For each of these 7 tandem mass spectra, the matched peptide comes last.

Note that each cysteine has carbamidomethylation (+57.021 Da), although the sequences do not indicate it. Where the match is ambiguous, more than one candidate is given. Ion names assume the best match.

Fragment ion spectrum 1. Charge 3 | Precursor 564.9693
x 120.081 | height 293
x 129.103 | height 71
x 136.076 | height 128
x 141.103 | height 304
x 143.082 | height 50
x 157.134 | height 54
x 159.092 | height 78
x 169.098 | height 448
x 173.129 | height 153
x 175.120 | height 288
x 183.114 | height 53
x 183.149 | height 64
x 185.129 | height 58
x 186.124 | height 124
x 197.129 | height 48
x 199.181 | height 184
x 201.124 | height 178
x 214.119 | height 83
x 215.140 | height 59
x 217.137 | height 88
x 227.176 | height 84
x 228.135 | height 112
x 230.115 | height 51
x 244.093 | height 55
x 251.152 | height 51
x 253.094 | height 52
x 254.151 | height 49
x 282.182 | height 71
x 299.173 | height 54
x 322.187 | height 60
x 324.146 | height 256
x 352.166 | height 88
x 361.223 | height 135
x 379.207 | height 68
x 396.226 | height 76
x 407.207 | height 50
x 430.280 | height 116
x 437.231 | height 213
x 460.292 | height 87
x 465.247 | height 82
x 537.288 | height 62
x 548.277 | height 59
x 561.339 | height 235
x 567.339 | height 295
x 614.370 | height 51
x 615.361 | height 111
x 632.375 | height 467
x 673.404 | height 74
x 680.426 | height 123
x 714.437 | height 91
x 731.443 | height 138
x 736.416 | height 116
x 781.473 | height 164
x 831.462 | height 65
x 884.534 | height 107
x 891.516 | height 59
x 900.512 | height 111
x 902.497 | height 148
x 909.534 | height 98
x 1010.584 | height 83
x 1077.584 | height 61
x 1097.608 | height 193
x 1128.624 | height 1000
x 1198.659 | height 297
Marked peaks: y1 +R = 175.120; y3 +VS = 361.223; y4 +V = 460.292; y5 +T = 561.339; y6 +A = 632.375; y7 +V = 731.443; b2 +LS = 201.124; y6-18 = 614.370; b2-18 = 183.114; a2 = 173.129; int AAA = 214.119; int TGA = 230.115; int QVA = 299.173; immonium F = 120.081
Leading candidate: LSFTGAAADQVATVVSR
Conf.: good, 90%
Calculated mass: 1691.8842 Da
Error: +1.1 ppm
Bond coverage: 7 of 16
Observed mass: 1691.886 Da
Stretches of unproven order: L1-S2, F3-Q10, V15-S16

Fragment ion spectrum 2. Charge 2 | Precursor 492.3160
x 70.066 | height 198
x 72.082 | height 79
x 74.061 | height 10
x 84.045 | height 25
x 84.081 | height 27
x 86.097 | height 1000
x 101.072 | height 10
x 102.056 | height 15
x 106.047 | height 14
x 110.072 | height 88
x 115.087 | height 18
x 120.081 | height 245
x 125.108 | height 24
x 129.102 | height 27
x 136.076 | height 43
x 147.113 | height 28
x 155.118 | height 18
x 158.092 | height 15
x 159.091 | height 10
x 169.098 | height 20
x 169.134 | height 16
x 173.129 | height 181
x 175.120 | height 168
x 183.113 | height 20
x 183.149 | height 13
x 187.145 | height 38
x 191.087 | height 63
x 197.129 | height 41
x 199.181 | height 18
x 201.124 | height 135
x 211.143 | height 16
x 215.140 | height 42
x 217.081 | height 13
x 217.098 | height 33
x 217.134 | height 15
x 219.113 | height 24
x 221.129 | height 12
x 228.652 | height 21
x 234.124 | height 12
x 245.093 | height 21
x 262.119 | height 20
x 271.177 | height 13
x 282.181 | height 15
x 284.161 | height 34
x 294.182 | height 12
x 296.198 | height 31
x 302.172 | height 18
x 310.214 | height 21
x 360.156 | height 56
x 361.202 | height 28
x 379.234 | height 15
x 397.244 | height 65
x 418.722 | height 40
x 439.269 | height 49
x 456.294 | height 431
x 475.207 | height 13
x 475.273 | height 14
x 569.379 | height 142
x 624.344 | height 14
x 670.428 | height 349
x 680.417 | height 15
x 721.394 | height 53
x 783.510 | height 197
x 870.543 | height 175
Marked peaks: y1 +R = 175.120; y4 +PAI = 456.294; y4^2+ = 228.652; y5 +L = 569.379; y6 +T = 670.428; y7 +L = 783.510; y8 +S = 870.543; b2 +LS = 201.124; y1-17 = 158.092; y2-17 = 271.177; y4-17 = 439.269; b2-18 = 183.113; b3-18 = 296.198; b4-18 = 397.244; a2 = 173.129; int PA = 169.098; int LP-28 = 183.149; int LT-28 = 187.145; int LT-18 = 197.129; int LP = 211.143; int LT = 215.140; int LPA = 282.181; int SLT-18 = 284.161; int SLT = 302.172; immonium P = 70.066; immonium T = 74.061; immonium L/I = 86.097
Leading candidate: LSLTLPAIR
Conf.: firm, 99%
Calculated mass: 982.6175 Da
Error: -0.1 ppm
Bond coverage: 6 of 8
Observed mass: 982.617 Da
Stretches of unproven order: P6-I8

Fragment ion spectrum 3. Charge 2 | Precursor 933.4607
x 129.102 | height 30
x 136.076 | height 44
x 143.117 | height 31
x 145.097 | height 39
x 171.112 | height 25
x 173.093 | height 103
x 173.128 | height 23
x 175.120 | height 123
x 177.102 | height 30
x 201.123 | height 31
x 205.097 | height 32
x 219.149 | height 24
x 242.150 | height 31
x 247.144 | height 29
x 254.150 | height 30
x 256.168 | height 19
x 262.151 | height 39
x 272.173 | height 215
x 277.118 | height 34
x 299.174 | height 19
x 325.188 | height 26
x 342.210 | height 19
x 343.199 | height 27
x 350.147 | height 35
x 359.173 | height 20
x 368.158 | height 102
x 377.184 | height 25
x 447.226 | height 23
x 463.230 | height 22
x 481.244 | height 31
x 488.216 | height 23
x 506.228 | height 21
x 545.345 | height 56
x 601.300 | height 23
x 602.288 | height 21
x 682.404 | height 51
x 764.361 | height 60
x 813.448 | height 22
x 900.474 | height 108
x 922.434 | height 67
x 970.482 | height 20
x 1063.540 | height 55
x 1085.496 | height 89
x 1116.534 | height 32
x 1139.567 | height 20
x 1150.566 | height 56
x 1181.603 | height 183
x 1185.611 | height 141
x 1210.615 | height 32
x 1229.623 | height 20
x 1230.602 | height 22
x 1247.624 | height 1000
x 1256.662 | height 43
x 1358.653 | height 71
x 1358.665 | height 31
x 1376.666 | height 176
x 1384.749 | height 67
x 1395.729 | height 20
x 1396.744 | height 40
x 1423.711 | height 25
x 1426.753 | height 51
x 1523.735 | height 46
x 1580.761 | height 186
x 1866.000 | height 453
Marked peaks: y1 +R = 175.120; y2 +S = 262.151; y5 +GLI = 545.345; y6 +H = 682.404; y7 +M = 813.448; y8 +S = 900.474; y9 +Y = 1063.540; y10 +S = 1150.566; y11 +P = 1247.624; y12 +E = 1376.666; y13 +F = 1523.735; y14 +G = 1580.761; b2 +TA = 173.093; b4 +IG = 343.199; y11-18 = 1229.623; y11-17 = 1230.602; y12-18 = 1358.653; b4-18 = 325.188; b6-18 = 601.300; a2 = 145.097; int IG-28 = 143.117; int IG = 171.112; int IS-28 = 173.128; int GF-28 = 177.102; int IS = 201.123; int GF = 205.097; int AIG = 242.150; int FE = 277.118; int IGFE = 447.226; immonium Y = 136.076
Leading candidate: TAIGFEPSYSMHGLISR
Conf.: firm, 99%
Calculated mass: 1864.9142 Da
Error: -3.9 ppm
Bond coverage: 13 of 16
Observed mass: 1864.907 Da
Stretches of unproven order: T1-A2, G13-I15

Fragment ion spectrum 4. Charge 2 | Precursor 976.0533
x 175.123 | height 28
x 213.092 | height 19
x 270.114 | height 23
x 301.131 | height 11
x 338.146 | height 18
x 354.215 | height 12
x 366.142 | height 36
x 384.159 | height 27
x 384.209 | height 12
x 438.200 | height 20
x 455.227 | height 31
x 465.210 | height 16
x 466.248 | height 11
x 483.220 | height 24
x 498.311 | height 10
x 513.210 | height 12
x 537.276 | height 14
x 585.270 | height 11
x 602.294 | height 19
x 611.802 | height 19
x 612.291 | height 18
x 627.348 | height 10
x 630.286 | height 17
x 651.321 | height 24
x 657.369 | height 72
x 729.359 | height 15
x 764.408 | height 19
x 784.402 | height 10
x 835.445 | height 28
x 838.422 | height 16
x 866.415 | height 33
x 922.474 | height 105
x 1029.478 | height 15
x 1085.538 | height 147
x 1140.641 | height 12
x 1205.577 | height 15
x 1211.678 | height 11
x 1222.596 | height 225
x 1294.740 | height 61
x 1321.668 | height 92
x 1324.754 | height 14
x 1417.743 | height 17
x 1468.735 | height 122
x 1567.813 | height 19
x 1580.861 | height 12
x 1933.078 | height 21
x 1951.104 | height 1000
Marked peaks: y6 = 657.369; y11 = 1140.641; y12 +A = 1211.678; y13 +L = 1324.754; b5 = 627.348; b12 = 1294.740; b15 +SQA = 1580.861; y3-17 = 354.215; p = 1951.104
Leading candidate: LLRDELAALLADSQAPVR
Conf.: good, 90%
Calculated mass: 1950.0898 Da
Error: +1.1 ppm
Bond coverage: 5 of 17
Observed mass: 1950.092 Da
Stretches of unproven order: L1-E5, A8-D12, S13-A15, P16-R18

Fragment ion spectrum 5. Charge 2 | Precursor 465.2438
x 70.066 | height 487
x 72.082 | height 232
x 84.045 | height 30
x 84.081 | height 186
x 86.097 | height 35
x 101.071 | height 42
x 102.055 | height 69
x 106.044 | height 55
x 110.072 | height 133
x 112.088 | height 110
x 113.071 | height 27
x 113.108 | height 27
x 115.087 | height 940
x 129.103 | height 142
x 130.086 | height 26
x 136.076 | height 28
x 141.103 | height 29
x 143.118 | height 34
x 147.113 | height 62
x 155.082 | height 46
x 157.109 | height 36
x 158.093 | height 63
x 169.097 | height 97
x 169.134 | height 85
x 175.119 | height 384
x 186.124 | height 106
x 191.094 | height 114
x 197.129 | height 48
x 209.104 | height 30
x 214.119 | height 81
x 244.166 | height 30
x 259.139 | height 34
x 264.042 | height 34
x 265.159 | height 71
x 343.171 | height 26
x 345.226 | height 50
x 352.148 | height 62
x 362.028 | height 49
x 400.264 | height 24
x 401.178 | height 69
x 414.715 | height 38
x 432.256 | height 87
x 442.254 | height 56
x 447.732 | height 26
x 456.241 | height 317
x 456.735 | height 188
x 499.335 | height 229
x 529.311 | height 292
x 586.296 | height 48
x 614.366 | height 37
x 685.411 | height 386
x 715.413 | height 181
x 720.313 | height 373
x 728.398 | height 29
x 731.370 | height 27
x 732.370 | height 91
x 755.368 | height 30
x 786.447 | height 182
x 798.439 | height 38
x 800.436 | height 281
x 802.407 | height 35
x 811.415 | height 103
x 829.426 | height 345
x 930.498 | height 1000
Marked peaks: y1 +R = 175.119; y4 +GVT = 432.256; y5 +P = 529.311; y5^2+ = 265.159; y6 +R = 685.411; y7 +D = 800.436; b3 +EDR = 401.178; b7 = 755.368; y1-18 = 157.109; y1-17 = 158.093; y2-17 = 259.139; a1 = 102.055; p-18^2+ = 456.241; p-17^2+ = 456.735; immonium P = 70.066; immonium V = 72.082; immonium E-18 = 84.045; immonium R-17 = 112.088
Leading candidate: EDRPGVTR
Conf.: firm, 98%
Calculated mass: 928.4726 Da
Error: +0.4 ppm
Bond coverage: 5 of 7
Observed mass: 928.473 Da
Stretches of unproven order: G5-T7

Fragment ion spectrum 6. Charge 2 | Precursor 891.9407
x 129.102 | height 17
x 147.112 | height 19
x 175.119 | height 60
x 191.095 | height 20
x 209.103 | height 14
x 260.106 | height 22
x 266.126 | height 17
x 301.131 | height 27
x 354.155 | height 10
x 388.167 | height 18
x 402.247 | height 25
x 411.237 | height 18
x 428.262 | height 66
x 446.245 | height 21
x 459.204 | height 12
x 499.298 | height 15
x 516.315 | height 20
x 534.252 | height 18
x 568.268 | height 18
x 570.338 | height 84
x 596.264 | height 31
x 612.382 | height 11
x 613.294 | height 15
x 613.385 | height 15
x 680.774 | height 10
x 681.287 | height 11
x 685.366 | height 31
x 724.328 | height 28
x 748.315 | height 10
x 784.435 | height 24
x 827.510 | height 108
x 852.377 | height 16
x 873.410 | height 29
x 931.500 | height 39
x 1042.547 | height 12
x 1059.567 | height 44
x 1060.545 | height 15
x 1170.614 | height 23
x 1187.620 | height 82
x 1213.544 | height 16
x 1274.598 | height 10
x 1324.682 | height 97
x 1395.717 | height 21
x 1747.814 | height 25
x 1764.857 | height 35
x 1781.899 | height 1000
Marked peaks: y1 +R = 175.119; y4 +PGV = 428.262; y5 +A = 499.298; y6 +A = 570.338; y7 +D = 685.366; y8 +V = 784.435; y9 +F = 931.500; y10 +Q = 1059.567; y11 +Q = 1187.620; y12 +H = 1324.682; y13 +A = 1395.717; b2 +MQ = 260.106; b3 +Q = 388.167; b4 +A = 459.204; b5 +H = 596.264; b6 +Q = 724.328; b7 +Q = 852.377; b10 +FVD = 1213.544; y4-17 = 411.237; a5 = 568.268
Leading candidate: MQQAHQQFVDAAPGVR
Conf.: firm, 99%
Calculated mass: 1781.8631 Da
Error: +2.1 ppm
Bond coverage: 12 of 15
Observed mass: 1781.867 Da
Stretches of unproven order: M1-Q2, P13-V15

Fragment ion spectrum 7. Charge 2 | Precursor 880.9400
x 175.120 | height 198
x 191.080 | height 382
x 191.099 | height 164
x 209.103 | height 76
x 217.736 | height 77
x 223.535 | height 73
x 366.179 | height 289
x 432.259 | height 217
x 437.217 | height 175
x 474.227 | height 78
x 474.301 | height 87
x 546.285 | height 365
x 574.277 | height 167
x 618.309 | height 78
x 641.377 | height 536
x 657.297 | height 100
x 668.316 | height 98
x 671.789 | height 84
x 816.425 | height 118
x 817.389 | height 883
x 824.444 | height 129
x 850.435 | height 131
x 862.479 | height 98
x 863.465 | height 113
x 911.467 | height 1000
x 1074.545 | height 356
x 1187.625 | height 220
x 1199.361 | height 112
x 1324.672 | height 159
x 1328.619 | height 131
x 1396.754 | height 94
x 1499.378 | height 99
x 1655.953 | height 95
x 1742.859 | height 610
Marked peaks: y1 +R = 175.120; y8 = 911.467; y10 +IY = 1187.625; y11 +H = 1324.672; b3 +DIH = 366.179; b4 +A = 437.217; b5 +H = 574.277; b7 +IY = 850.435; a5 = 546.285
Leading candidate: DIHAHIYPPHNPGHR
Conf.: good, 90%
Calculated mass: 1759.8655 Da
Error: -0.0 ppm
Bond coverage: 5 of 14
Observed mass: 1759.865 Da
Stretches of unproven order: D1-H3, I6-Y7, P8-H14

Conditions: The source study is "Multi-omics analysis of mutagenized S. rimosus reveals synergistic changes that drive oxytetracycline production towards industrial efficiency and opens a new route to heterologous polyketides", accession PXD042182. The sample was taken from Streptomyces rimosus subsp. rimosus. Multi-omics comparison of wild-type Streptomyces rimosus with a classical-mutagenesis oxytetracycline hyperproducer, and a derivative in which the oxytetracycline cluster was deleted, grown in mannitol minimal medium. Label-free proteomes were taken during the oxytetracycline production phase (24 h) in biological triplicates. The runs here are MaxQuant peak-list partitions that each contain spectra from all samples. Digestion enzyme: trypsin. MS used: Q Exactive HF. Peaks come from MaxQuant's processed lists, in which most multiply charged fragments are given as 1+.